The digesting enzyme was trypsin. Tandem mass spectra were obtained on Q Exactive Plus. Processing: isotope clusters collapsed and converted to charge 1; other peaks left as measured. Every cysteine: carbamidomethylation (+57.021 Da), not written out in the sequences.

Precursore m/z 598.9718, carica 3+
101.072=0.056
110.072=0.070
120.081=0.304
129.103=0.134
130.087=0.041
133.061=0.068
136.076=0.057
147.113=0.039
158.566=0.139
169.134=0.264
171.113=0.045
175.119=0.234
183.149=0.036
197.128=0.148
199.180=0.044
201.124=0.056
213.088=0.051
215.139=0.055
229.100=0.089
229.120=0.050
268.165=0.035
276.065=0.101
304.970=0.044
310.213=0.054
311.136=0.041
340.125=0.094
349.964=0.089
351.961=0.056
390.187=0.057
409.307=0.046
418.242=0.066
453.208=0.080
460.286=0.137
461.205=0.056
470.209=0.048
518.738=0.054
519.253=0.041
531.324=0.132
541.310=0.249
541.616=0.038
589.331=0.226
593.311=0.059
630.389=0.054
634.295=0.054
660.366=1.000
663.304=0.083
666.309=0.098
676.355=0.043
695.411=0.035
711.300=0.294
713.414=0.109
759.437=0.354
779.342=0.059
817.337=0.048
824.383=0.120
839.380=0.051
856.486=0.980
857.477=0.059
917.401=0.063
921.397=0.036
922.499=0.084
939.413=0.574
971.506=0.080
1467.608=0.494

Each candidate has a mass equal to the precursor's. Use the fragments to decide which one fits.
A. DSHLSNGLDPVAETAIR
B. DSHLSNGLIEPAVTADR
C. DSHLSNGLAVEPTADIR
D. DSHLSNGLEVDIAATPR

A fits best. Matches among the b and y ions: 14 for A, 6 for B, 6 for C and 6 for D.

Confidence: almost certain
Marked peaks: 660.366 y6, 856.486 y8, 939.413 b9, 759.437 y7, 711.300 b7, 169.134 int PV-CO, 175.119 y1, 589.331 y5, 197.128 int PV, 460.286 y4, 824.383 b8, 340.125 b3, 453.208 b4, 971.506 y9, 110.072 Imm-H, 461.205 b9-H2O^2+, 201.124 int LS, 518.738 b10^2+, 213.088 int DP, 229.120 int LD, 470.209 b9^2+, 171.113 int GL, 921.397 b9-H2O, 268.165 int PVA